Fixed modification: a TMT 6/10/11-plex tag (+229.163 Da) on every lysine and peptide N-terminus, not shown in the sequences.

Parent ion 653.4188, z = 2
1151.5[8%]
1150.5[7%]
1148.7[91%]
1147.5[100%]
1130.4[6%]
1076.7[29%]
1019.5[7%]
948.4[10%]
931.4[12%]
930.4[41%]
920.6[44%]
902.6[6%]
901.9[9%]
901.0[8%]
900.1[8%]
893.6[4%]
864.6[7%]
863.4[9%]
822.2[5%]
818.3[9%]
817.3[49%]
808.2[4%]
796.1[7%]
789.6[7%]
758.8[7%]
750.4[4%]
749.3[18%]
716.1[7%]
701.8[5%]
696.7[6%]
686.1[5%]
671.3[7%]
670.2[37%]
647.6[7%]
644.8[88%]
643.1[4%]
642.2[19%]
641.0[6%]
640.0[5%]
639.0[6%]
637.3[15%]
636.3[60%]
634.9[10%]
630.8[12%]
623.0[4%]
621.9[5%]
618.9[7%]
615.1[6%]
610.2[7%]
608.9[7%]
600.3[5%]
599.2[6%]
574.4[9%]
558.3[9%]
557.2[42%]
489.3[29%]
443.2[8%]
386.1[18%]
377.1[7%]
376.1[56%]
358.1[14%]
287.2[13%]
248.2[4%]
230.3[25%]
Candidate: GVGNIFIK
Posterior probability: 0.99
Formula: C56[13C]8H106N12[15N]2O14
Precursor error: +0.6 ppm
Matched intensity: 55%
Bonds covered: 7 of 7
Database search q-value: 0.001
Observed mass: 1304.823 Da
Fragment annotation:
1151.5[8%] (?)
1150.5[7%] (?)
1148.7[91%] (?)
1147.5[100%] (?)
1130.4[6%] (?)
1076.7[29%] (?)
1019.5[7%] (y_7)
948.4[10%] (?)
931.4[12%] (b_7 isotope)
930.4[41%] (b_7)
920.6[44%] (y_6)
902.6[6%] (?)
901.9[9%] (?)
901.0[8%] (?)
900.1[8%] (?)
893.6[4%] (?)
864.6[7%] (?)
863.4[9%] (y_5)
822.2[5%] (?)
818.3[9%] (b_6 isotope)
817.3[49%] (b_6)
808.2[4%] (?)
796.1[7%] (?)
789.6[7%] (?)
758.8[7%] (?)
750.4[4%] (y_4 isotope)
749.3[18%] (y_4)
716.1[7%] (?)
701.8[5%] (?)
696.7[6%] (?)
686.1[5%] (?)
671.3[7%] (b_5 isotope)
670.2[37%] (b_5)
647.6[7%] (?)
644.8[88%] (precursor-H2O++)
643.1[4%] (?)
642.2[19%] (?)
641.0[6%] (?)
640.0[5%] (?)
639.0[6%] (?)
637.3[15%] (y_3 isotope)
636.3[60%] (y_3)
634.9[10%] (?)
630.8[12%] (?)
623.0[4%] (?)
621.9[5%] (?)
618.9[7%] (?)
615.1[6%] (?)
610.2[7%] (?)
608.9[7%] (?)
600.3[5%] (?)
599.2[6%] (?)
574.4[9%] (?)
558.3[9%] (b_4 isotope)
557.2[42%] (b_4)
489.3[29%] (y_2)
443.2[8%] (b_3)
386.1[18%] (b_2)
377.1[7%] (y_1 isotope)
376.1[56%] (y_1)
358.1[14%] (a_2 or y_1-H2O)
287.2[13%] (b_1)
248.2[4%] (?)
230.3[25%] (?)

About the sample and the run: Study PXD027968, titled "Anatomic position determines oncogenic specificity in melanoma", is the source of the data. The sample derives from Homo sapiens. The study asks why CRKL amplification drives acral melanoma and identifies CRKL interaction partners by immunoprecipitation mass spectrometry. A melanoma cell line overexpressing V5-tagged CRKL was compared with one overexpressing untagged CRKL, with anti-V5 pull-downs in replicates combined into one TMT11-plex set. Sample details: strain: WM3918; material: melanoma cells; genotype: CRKL overexpression; extract: anti-V5 immunoprecipitation; multiplexed groups: V5-tagged CRKL bait (6 replicates) and untagged CRKL control (5 replicates). The enzyme used for digestion was trypsin. Measured on Orbitrap Fusion Lumos (CID). Fragments were measured at unit resolution, so match them within 0.5 m/z.